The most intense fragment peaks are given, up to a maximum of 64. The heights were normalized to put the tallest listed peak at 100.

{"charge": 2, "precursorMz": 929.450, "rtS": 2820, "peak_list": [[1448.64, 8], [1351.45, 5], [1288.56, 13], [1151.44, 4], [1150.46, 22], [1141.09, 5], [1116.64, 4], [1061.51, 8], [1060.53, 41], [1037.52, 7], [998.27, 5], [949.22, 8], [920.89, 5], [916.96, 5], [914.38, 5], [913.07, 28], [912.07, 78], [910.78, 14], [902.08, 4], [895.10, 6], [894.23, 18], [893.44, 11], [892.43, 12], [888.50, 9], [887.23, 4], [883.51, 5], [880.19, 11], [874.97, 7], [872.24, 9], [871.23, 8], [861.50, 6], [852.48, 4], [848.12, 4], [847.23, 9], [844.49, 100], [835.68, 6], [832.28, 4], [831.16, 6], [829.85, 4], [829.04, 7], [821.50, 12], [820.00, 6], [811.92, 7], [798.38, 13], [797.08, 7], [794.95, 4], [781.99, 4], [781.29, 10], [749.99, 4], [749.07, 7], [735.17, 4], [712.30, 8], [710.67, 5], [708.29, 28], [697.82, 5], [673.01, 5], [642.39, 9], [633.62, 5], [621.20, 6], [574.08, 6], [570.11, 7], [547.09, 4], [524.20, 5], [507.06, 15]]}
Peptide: GLPAAC(cam)GGNPAALSNC(cam)SLK
Match confidence: 99%
Alternative assignments: none
Modifications: carbamidomethylation on C6 and carbamidomethylation on C16
Share of listed intensity explained: 43%
Cleavages seen: 9 of 18
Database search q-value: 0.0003
Precursor neutral mass: 1856.885 Da
Order not fixed by the main ion series: G1-L2, P3-A5, G7-N9, P10-A11, C16-K19
Fragment annotation:
507.06,y4
570.11,b6
621.20,y5
708.29,y6
781.29,b9-NH3
798.38,b9
821.50,y7
844.49,y17 2+
892.43,y8
1037.52,b12
1060.53,y10
1061.51,y10 iso1
1150.46,b13
1151.44,b13 iso1
1288.56,y13
1448.64,y14

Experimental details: Only two runs are present: one labelled as a control and one labelled 'PDSSalt', probably a salt treatment or a different sample type. The proteins had been digested by trypsin. The fragmentation method was CID. Fragment m/z values are accurate only to about 0.5.